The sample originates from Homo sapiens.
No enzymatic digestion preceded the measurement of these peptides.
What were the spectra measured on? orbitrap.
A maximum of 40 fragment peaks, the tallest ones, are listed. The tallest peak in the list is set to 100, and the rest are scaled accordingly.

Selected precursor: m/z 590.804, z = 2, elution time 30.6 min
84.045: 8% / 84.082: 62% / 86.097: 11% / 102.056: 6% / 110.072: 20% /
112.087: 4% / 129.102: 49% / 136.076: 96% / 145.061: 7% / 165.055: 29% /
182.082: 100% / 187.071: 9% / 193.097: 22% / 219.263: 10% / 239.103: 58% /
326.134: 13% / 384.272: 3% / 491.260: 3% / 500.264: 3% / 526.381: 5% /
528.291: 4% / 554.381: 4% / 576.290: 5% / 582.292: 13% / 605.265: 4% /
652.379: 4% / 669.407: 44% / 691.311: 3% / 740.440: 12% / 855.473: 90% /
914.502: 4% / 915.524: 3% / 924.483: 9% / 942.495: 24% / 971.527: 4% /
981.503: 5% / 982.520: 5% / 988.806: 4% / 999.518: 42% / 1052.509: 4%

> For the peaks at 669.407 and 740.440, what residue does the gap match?
With a residue mass of 71.037, alanine (A) matches the gap of 71.033.

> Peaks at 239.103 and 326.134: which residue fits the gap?
The distance between the peaks is 87.031, which fits the residue mass of serine (S), 87.032.

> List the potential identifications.
KVRAVDADSGY
Estimated confidence: 99%

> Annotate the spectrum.
182.082 -> y1, 136.076 -> imm. Y, 855.473 -> b8, 84.082 -> imm. K-NH3, 239.103 -> y2, 669.407 -> b6, 999.518 -> b10, 942.495 -> b9, 582.292 -> p-NH3++, 326.134 -> y3, 740.440 -> b7, 187.071 -> int(DA), 924.483 -> b9-H2O, 145.061 -> int(SG), 981.503 -> b10-H2O, 526.381 -> a5, 652.379 -> b6-NH3, 1052.509 -> y10, 971.527 -> a10, 554.381 -> b5, 112.087 -> imm. R-NH3, 914.502 -> a9, 384.272 -> b3, 491.260 -> b10-H2O++, 500.264 -> b10++

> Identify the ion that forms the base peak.
Assignment for m/z 182.082: y1, i.e. the last residue (Y), charge 1+.

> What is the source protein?
Protocadherin alpha-10 (PCDHA10, Q9Y5I2), residues 592 to 602 (not unique: other genes encoding it, 11).

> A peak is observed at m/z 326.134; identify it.
For m/z 326.134, the assignment is y3: the last 3 residues (SGY), charge 1+.

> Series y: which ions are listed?
y1, y2, y3 and y10.